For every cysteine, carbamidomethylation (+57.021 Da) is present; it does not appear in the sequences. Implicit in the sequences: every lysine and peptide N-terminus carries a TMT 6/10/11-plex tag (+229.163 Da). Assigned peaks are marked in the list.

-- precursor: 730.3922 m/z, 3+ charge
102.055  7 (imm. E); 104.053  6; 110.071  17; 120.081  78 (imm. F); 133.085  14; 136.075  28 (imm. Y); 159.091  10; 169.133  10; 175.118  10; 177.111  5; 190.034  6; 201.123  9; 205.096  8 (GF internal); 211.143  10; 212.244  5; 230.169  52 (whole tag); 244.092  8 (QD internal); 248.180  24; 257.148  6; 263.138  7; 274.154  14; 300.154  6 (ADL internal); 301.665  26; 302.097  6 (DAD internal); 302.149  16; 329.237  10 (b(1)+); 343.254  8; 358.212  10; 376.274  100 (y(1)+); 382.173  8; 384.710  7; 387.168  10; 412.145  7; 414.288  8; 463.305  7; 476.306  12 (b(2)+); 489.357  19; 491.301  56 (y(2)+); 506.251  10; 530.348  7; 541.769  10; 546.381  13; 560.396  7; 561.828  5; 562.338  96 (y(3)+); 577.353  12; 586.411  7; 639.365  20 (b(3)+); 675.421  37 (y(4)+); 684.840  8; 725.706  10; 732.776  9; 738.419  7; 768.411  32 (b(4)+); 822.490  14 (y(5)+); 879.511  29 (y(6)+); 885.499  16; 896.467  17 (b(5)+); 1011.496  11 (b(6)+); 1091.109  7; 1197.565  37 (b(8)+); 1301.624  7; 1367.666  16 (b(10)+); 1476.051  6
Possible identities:
#1 VFYEQDADLGFLADK (very strong, 99%)
Modified residues: only the fixed ones
Formula: C96[13C]8H155N19[15N]2O30
Explained intensity: 62%
Cleavages seen: 13 of 14
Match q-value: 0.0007
Source protein: Ketol-acid reductoisomerase (NADP(+)) (ilvC, A0A6P1ZGI2)
Protein positions: 3-17
Species: Oceanidesulfovibrio marinus
Order taken from the database: A7-D8

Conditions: The sample under study is from Oceanidesulfovibrio marinus. Experimental condition: run type: fraction series; strain: CS1; material: cells. Digestion of the proteins employed trypsin. Fragment spectra were generated by HCD and measured on Q Exactive Plus.